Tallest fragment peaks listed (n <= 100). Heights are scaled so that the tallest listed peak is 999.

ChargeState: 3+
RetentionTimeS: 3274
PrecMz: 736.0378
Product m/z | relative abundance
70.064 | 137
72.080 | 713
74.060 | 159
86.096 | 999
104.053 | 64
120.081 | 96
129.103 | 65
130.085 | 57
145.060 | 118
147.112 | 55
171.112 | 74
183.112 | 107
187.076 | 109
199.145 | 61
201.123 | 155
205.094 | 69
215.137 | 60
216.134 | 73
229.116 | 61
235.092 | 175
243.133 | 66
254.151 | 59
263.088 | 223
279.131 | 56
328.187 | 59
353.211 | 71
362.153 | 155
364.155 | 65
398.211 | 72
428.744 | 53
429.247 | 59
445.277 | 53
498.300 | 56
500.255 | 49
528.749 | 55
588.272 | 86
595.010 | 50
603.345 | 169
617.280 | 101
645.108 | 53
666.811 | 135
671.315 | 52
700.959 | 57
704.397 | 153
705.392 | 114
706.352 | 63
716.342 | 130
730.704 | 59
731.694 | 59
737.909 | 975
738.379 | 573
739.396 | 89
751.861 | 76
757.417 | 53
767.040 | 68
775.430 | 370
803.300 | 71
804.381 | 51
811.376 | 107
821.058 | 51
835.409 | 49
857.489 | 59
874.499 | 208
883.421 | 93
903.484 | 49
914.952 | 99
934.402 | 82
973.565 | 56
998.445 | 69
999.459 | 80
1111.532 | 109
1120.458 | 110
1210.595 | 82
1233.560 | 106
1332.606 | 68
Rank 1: SGETEDTTIADLVVATGTGQIK
Confidence in the match: fairly high, 90%
Theoretical neutral mass: 2205.1012 Da
Error: -4.4 ppm
Bond coverage: 10 of 21
Measured neutral mass: 2205.092 Da
Identified fragments:
72.08  immonium V
74.06  y1^2
86.10  immonium L/I
129.10  y1-H2O
130.09  y1-NH3
145.06  b2
147.11  y1
328.19  DLV internal
428.74  y9-H2O^2
429.25  y9-NH3^2
445.28  y4
603.35  y6
704.40  y7
757.42  y8-H2O
775.43  y8
803.30  b8-H2O
874.50  y9
934.40  b9
973.57  y10
1120.46  b11
1233.56  b12
1332.61  b13

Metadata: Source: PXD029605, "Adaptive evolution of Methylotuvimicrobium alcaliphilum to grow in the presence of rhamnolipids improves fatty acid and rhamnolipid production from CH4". Sample organism: Methylotuvimicrobium alcaliphilum 20Z. The protease used was trypsin. Run on 6550 iFunnel Q-TOF LC/MS.